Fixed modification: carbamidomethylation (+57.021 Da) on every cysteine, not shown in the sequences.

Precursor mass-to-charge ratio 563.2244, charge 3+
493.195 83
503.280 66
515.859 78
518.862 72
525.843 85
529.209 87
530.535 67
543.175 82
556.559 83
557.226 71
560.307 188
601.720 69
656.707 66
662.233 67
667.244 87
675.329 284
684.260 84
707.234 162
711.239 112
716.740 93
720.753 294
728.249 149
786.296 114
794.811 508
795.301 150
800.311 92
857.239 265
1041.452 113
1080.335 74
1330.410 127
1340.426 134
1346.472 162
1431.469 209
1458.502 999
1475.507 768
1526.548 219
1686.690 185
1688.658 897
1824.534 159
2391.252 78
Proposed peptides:
1. VIEECDTIDGIQDK and an iron(III) ion in place of three protons (+52.911 Da), position not fixed by the fragments | 90%
Species: Periconia digitata; Precursor neutral mass: 1686.651 Da
Annotated peaks:
503.280,y4
560.307,y5
728.249,y6
529.209,y9++
1346.472,y11
1475.507,y12
794.811,y13++
1458.502,y12-NH3
786.296,y13-NH3++
557.226,precursor-H2O+++

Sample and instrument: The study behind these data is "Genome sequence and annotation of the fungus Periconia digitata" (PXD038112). The sample is from Periconia digitata. The sample: strain: Y3 (CNCM I-4278); material: mycelium. For digestion, trypsin was used. MS instrument: timsTOF Pro.